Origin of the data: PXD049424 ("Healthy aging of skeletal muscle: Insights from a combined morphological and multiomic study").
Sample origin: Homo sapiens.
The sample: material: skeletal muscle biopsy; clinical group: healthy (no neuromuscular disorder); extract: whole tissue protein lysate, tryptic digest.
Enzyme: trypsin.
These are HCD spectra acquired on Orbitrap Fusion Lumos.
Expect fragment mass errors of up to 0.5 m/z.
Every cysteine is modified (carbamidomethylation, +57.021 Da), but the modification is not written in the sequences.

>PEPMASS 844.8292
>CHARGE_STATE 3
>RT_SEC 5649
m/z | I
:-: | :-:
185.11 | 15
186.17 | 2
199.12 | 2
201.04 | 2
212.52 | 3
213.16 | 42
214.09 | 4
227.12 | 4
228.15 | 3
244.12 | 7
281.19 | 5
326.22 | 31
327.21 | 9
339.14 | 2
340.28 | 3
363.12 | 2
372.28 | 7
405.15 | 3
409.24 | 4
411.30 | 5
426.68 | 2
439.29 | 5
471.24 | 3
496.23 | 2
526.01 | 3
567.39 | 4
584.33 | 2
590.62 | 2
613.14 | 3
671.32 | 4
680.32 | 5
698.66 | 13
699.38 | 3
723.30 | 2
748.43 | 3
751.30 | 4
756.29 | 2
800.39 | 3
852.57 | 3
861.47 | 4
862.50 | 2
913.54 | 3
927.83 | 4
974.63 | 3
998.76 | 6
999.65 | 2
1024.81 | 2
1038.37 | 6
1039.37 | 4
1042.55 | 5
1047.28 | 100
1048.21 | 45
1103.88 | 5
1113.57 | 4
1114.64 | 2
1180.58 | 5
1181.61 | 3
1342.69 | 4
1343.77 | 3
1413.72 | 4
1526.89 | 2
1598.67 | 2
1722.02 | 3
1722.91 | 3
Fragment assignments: 244.12 (y2 +PK); 372.28 (y3 +K); 471.24 (y4 +V); 584.33 (y5 +I); 671.32 (y6 +S); 800.39 (y7 +E); 913.54 (y8 +I); 1042.55 (y9 +E); 1113.57 (y10 +A); 1342.69 (y12 +TQ); 1413.72 (y13 +A); 1526.89 (y14 +L); 998.76 (y19 2+); 1047.28 (y20 2+ +P); 213.16 (b2 +VL); 326.22 (b3 +L); 439.29 (b4 +L); 748.43 (b7 +PPD); 974.63 (b19 2+); 227.12 (y2-NH3); 567.39 (y5-NH3); 185.11 (a2); 411.30 (a4); 698.66 (y20 3+ or y13-H2O 2+); 1114.64 (y10 isotope); 1343.77 (y12 isotope)
Best candidate: VLLLPPDVSALATQAEIESIVKPK at M+1
Posterior probability: 0.90
Elemental formula: C116H199N27O35
Monoisotopic mass: 2530.4622 Da
Organism: Homo sapiens
Observed mass: 2531.466 Da (M+1 peak)